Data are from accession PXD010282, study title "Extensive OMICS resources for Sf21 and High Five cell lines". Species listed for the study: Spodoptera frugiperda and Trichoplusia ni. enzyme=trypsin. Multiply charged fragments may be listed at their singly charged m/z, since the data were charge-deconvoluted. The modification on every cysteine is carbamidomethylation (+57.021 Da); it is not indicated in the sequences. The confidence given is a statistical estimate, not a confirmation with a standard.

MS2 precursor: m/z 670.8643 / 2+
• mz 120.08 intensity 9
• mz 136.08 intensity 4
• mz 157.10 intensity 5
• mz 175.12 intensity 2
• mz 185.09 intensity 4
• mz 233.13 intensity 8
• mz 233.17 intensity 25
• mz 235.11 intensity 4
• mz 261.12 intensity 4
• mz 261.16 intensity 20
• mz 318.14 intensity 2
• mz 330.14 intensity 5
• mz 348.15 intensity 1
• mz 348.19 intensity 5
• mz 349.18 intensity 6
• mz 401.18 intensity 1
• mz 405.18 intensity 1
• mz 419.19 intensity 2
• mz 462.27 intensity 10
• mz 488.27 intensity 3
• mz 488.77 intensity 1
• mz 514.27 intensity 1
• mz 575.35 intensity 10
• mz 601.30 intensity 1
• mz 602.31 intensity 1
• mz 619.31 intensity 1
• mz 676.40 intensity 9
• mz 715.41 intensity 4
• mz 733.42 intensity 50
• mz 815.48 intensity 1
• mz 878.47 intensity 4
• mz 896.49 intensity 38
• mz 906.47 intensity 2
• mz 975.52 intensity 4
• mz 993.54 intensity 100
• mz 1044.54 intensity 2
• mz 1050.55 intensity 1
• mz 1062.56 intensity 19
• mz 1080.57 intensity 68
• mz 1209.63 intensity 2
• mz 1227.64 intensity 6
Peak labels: 120.08 -> Imm-F | 136.08 -> Imm-Y | 157.10 -> int SP-CO | 175.12 -> y1 | 185.09 -> int SP | 233.13 -> int PY-CO | 233.17 -> a2 | 235.11 -> int FS | 261.12 -> int PY | 261.16 -> b2 | 318.14 -> int PYG | 330.14 -> int SPY-H2O | 348.15 -> int SPY | 348.19 -> b3 | 349.18 -> y3 | 405.18 -> int SPYG | 419.19 -> int PYGT | 462.27 -> y4 | 575.35 -> y5 | 676.40 -> y6 | 715.41 -> y7-H2O | 733.42 -> y7 | 878.47 -> y8-H2O | 896.49 -> y8 | 975.52 -> y9-H2O | 993.54 -> y9 | 1062.56 -> y10-H2O | 1080.57 -> y10 | 1209.63 -> y11-H2O | 1227.64 -> y11
Assignment: LFSPYGTIISSR - firm
PTMs: none
Elemental formula: C62H97N15O18
Theoretical neutral mass: 1339.7136 Da
Neutral mass: 1339.714 Da